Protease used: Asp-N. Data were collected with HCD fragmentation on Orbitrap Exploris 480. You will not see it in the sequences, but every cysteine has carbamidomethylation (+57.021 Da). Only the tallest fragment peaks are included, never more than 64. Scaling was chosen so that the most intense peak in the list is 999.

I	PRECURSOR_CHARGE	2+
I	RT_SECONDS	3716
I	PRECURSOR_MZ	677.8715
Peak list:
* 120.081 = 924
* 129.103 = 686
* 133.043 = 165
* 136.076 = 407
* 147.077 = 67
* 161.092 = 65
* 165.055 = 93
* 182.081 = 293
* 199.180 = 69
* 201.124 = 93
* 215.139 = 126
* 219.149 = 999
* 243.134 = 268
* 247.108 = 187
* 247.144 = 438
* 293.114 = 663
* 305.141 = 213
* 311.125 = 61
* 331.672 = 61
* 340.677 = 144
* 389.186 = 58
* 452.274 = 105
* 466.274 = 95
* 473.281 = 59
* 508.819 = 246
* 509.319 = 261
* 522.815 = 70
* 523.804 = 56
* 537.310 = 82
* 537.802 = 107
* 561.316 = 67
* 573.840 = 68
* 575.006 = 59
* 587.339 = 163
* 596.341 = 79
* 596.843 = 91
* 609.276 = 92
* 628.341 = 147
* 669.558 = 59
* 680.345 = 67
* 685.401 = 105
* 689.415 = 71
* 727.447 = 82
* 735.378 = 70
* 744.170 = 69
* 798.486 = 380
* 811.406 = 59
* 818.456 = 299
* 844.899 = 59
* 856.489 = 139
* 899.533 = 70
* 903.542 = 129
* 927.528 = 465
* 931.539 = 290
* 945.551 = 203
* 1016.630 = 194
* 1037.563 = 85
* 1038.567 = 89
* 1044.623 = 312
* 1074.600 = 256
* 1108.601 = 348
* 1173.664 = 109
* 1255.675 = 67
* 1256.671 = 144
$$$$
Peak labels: 182.081 -> y1 +Y | 311.125 -> y2 +E | 1037.563 -> y8 | 1108.601 -> y9 +A | 1255.675 -> y10 +F | 628.341 -> y10^2 | 247.144 -> b2 +VF | 561.316 -> b5 +ASR | 689.415 -> b6 +K | 818.456 -> b7 +E | 931.539 -> b8 +L | 466.274 -> b8^2 | 1044.623 -> b9 +L | 522.815 -> b9^2 | 1173.664 -> b10 +E | 587.339 -> b10^2 | 293.114 -> y2-H2O | 219.149 -> a2 | 903.542 -> a8 | 1016.630 -> a9 | 215.139 -> internal-EL-CO | 243.134 -> internal-EL | 120.081 -> F immonium | 136.076 -> Y immonium | 1038.567 -> y8 iso1
Top candidate: VFASRKELLEY, 0.99
Elemental formula: C63H99N15O18; Matched intensity: 55%; Measured neutral mass: 1353.728 Da